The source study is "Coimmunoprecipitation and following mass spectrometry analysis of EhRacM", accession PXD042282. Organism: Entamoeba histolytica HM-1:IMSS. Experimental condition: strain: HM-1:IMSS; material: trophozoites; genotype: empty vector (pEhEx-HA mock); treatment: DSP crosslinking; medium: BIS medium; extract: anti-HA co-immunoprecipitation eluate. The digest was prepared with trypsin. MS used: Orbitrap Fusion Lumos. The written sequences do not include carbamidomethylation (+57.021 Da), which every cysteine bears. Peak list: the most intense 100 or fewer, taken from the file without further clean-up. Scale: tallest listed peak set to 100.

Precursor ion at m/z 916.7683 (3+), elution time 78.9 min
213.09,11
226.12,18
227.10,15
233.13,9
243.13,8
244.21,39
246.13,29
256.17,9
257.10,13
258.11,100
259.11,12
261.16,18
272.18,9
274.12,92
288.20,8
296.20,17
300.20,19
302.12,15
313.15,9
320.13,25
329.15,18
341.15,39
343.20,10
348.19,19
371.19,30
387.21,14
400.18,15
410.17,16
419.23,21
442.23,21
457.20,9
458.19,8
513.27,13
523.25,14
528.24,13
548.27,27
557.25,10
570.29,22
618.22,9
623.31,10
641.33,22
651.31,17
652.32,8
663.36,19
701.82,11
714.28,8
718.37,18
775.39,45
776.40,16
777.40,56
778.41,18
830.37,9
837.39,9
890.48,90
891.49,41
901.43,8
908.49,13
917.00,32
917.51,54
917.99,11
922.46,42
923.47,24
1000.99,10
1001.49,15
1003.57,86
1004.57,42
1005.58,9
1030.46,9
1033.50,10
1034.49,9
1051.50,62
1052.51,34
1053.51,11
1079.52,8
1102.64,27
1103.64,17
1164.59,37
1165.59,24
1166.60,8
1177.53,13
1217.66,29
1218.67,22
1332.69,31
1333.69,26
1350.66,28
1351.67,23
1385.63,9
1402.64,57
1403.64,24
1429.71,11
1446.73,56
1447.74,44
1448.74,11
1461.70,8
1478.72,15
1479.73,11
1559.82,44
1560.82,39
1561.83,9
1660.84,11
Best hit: DAAISAGAPENCIQWIEFGGIEASNK [near certain, 98%]
Modified residues: only the fixed ones | Molecular formula: C119H182N32O41S | Calculated mass: 2747.2861 Da | Precursor mass error: -1.1 ppm | Intensity explained: 31% | Bond coverage: 13 of 25 | Protein: Aldehyde-alcohol dehydrogenase 2 (ADH2, Q24803) | Location: 161-186 | Taxon: Entamoeba histolytica | Observed mass: 2747.283 Da | Order not fixed by the main ion series: D1-A3, S5-I13, G20-I21, N25-K26
Interpreted peaks:
b3: 258.11
y10: 1051.50
y8: 775.39
y9: 922.46
internal PEN: 341.15
y11: 1164.59
y10 isotope: 1052.51
b4: 371.19
y12: 1350.66
y5: 548.27
y11 isotope: 1165.59
y9 isotope: 923.47
y12 isotope: 1351.67
y4: 419.23
y3: 348.19
y7: 718.37
y2: 261.16
internal GAP: 226.12
y8 isotope: 776.40
y13: 1478.72
b3 isotope: 259.11
y13 isotope: 1479.73
y10 2nd isotope: 1053.51
y10-H2O: 1033.50
a4: 343.20
internal AAI: 256.17
y10-H2O isotope: 1034.49
y11 2nd isotope: 1166.60
y13-NH3: 1461.70
Probable co-eluting peptide: LCLNDDVILNNNFLR, charge 2, m/z 916.97; its peaks: b2 274.12, y2 288.20, b3 387.21, y5 663.36, y6 777.40, b7 830.37, y7 890.48, y8 1003.57, y9 1102.64, y10 1217.66, y11 1332.69, y12 1446.73, y13 1559.82